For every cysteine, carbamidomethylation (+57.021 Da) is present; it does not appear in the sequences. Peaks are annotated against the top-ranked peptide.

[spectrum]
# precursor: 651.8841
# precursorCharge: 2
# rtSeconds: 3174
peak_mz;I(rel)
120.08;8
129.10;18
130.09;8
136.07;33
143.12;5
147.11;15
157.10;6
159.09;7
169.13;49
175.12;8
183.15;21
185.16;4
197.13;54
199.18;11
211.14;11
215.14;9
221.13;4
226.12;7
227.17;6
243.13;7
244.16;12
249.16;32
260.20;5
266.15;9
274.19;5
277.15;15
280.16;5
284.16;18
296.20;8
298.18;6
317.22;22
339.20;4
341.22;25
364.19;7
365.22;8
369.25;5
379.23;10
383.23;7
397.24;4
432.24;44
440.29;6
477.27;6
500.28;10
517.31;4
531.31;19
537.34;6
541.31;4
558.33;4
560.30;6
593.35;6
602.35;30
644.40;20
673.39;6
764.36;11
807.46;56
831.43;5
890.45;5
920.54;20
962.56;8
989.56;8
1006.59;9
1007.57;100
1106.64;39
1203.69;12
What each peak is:
147.11	y1 +K
260.20	y2 +I
317.22	y3 +G
432.24	y4 +N[Deamidated]
531.31	y5 +V
644.40	y6 +L
807.46	y7 +Y
920.54	y8 +I
1007.57	y9 +S
1106.64	y10 +V
1203.69	y11 +P
602.35	y11++
197.13	b2 +VP
296.20	b3 +V
383.23	b4 +S
129.10	y1-H2O
130.09	y1-NH3
989.56	y9-H2O
593.35	y11-H2O++
365.22	b4-H2O
169.13	a2
249.16	internal-IY-CO
266.15	internal-PVS-H2O
277.15	internal-IY
284.16	internal-PVS
364.19	internal-SIY
397.24	internal-PVSI
477.27	internal-SIYL
560.30	internal-PVSIY
673.39	internal-PVSIYL
136.07	imm Y
Leading candidate: VPVSIYLVN[Deamidated]GIK - secure
Calculated mass: 1301.7595 Da; Matched intensity: 72%; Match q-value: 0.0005; Measured neutral mass: 1301.754 Da

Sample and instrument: The digesting enzyme was trypsin. Tandem mass spectra were obtained on Orbitrap Fusion Lumos by means of HCD fragmentation.